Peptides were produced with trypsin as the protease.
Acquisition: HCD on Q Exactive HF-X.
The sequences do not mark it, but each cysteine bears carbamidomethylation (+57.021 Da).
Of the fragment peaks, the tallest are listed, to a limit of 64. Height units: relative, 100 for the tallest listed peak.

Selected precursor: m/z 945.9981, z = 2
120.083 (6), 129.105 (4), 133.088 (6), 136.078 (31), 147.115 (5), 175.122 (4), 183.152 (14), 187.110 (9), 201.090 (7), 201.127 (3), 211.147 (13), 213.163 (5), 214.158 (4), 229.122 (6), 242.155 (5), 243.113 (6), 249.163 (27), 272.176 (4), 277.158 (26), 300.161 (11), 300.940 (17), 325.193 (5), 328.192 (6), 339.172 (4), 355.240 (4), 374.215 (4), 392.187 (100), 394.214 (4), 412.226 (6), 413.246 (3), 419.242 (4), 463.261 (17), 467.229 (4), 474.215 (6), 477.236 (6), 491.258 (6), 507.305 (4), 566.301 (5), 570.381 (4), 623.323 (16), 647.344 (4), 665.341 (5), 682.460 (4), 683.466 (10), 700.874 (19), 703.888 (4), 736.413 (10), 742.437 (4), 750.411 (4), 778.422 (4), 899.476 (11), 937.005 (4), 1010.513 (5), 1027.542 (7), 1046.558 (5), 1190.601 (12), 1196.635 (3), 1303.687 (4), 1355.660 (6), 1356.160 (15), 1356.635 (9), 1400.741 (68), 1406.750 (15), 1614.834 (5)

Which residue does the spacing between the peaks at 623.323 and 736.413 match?
The residue mass of leucine or isoleucine (L/I) is 113.084, which matches the gap of 113.090.

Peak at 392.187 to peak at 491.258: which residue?
The separation is 99.071, consistent with valine (V) at residue mass 99.068.

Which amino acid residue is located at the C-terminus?
K = lysine.

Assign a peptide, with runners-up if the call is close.
YLDVPLYQYLGGFNTK, probability 99%

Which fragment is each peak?
immonium F: 120.083
y1-H2O: 129.105
immonium Y: 136.078
y1: 147.115
int. PL-CO: 183.152
int. LD-CO: 201.127
int. PL: 211.147
int. LD: 229.122
a2: 249.163
b2: 277.158
int. LDV: 328.192
int. PLY: 374.215
b3: 392.187
a4: 463.261
b4: 491.258
y5: 566.301
y6: 623.323
int. PLYQY: 665.341
y12²⁺: 700.874
y7: 736.413
y13²⁺: 750.411
int. PLYQYL: 778.422
y8: 899.476
y9-NH3: 1010.513
y9: 1027.542
y10: 1190.601
y11: 1303.687
y12: 1400.741
y14: 1614.834

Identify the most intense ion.
m/z 392.187 is identified as b3, representing the first 3 residues (YLD), charge 1+.